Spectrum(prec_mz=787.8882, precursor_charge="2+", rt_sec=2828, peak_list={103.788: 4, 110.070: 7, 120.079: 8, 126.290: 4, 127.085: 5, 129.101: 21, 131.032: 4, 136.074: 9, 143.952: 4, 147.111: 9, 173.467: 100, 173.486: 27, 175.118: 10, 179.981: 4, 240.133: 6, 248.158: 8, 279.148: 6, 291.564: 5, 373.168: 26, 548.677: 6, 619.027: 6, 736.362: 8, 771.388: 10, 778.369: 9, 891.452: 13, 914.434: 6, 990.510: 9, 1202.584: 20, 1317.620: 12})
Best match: KEDPDVLC[Carbamidomethyl]LQETK
Confidence: almost certain, 99%
Mods: carbamidomethylation on C8; Calculated mass: 1573.7658 Da; Precursor error: -2.5 ppm; Share of listed intensity explained: 31%; Backbone bonds with an ion: 7 of 12; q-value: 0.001; Protein match: DNA-(Apurinic or apyrimidinic site) endonuclease (H4Q32_021898, A0ABQ8MRV7); Residues: 79-91; Protein's organism: Labeo rohita; Neutral mass: 1573.762 Da; Order not shown by the fragments: K1-E2, P4-D5, C8-E11
Annotated peaks:
m/z 147.111: y(1) +K
m/z 248.158: y(2) +T
m/z 778.369: y(6)
m/z 891.452: y(7) +L
m/z 990.510: y(8) +V
m/z 1317.620: y(11) +DPD
m/z 373.168: b(3) +KED
m/z 129.101: y(1)-H2O
m/z 240.133: b(2)-H2O

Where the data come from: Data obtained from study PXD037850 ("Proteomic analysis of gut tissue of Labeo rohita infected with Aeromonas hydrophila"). The sample is from Labeo rohita. Sample conditions: material: intestine tissue; treatment: vehicle (PBS injection); time: 48 hours post infection. Protease used: trypsin. Measured on Orbitrap Fusion (HCD).